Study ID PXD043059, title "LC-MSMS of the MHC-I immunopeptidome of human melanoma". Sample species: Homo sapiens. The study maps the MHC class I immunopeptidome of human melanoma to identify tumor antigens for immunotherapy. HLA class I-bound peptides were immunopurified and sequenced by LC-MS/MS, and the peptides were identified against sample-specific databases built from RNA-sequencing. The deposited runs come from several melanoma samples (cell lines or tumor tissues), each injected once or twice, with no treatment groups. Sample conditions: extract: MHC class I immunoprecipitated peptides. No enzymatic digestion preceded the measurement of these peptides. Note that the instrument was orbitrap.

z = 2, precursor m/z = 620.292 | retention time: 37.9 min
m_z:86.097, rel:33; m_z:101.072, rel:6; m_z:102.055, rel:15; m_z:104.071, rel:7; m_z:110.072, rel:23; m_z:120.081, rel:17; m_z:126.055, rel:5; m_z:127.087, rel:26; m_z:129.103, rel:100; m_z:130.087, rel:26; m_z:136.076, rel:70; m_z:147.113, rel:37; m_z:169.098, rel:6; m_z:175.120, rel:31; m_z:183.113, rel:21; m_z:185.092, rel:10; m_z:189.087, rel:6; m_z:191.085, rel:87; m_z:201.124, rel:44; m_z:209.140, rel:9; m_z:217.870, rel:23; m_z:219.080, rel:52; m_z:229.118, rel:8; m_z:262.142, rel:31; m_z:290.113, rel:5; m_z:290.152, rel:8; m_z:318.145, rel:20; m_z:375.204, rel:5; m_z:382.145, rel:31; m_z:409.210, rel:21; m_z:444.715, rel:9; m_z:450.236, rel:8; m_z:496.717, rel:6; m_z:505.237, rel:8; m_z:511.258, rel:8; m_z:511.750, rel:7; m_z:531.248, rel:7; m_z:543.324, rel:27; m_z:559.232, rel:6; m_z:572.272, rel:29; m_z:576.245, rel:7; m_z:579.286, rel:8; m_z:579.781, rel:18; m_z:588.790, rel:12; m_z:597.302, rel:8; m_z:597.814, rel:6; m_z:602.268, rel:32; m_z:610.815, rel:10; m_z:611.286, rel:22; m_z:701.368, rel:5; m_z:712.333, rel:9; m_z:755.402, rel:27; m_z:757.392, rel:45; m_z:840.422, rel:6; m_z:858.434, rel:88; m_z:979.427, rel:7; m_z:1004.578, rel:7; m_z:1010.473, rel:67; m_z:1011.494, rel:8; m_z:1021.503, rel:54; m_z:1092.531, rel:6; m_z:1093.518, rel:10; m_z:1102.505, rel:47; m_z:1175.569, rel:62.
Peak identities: 147.113 (y1 +K) | 262.142 (y2 +D) | 409.210 (y3 +F) | 572.272 (y4 +Y) | 757.392 (y6 +GK) | 858.434 (y7 +T) | 1021.503 (y8 +Y) | 511.258 (y8^2) | 1092.531 (y9 +A) | 219.080 (b2 +M[+15.9949]A) | 382.145 (b3 +Y) | 129.103 (y1-H2O) | 130.087 (y1-NH3) | 840.422 (y7-H2O) | 318.145 (b3-CH4SO) | 191.085 (a2) | 611.286 (prec-H2O^2) | 450.236 (int YTGK) | 120.081 (Imm-F) | 136.076 (Imm-Y)
Likeliest peptide: M[+15.9949]AYTGKYFDK
Confidence: secure
Mods: oxidation on M1 | Formula: C57H82N12O17S | Calculated mass: 1238.5642 Da | Matched intensity: 52% | Cleavages seen: 8 of 9 | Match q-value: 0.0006 | Protein match: Transketolase (TKT, P29401) | Position in protein: 135-144 | Precursor neutral mass: 1238.569 Da